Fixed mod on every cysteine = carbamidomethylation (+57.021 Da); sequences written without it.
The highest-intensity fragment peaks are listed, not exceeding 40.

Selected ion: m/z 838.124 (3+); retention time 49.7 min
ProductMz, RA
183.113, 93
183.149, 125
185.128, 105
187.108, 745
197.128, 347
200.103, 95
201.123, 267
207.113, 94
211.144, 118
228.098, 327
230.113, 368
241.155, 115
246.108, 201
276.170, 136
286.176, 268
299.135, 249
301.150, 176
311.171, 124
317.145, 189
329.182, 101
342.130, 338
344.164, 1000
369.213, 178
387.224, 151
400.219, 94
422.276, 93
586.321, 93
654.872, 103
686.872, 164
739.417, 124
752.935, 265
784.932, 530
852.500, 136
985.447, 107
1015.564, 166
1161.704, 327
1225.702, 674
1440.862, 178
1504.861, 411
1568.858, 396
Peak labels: y3 at 422.276, y6 at 739.417, y7 at 852.500, y8 at 1015.564, y10 at 1225.702, y11 2+ at 686.872, y13 at 1568.858, y13 2+ at 784.932, b2 at 187.108, b3 at 286.176, b4 at 387.224, b6 at 586.321, y10-CH4SO at 1161.704, y11-CH4SO 2+ at 654.872, y13-CH4SO at 1504.861, y13-CH4SO 2+ at 752.935, b4-H2O at 369.213, internal-ASS-H2O at 228.098, internal-ASS at 246.108, internal-TQA at 301.150, internal-VTQ-H2O at 311.171, internal-ASSA at 317.145, internal-VTQ at 329.182, internal-PVM(ox) at 344.164, internal-VTQA at 400.219
Top hit: SVVTQASSAIPVM(ox)PLYIAM(ox)VFKK, probability 0.99
Mods: oxidation on M13 and oxidation on M19
Explained intensity: 72%
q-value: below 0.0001
Protein match: Enoyl-[acyl-carrier-protein] reductase [NADH] (fabV, B6EHQ2)
Residues: 272-294
Organism: Aliivibrio salmonicida
Observed mass: 2511.350 Da

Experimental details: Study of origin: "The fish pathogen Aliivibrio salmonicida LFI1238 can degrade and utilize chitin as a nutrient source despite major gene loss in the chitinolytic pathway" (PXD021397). Biological source: Aliivibrio salmonicida LFI1238. Sample details: strain: LFI1238; medium: minimal medium with 1% beta-chitin as sole carbon source; time: mid-exponential phase. The digestion used trypsin. The mass spectrometer used was Q Exactive, with HCD as the fragmentation method.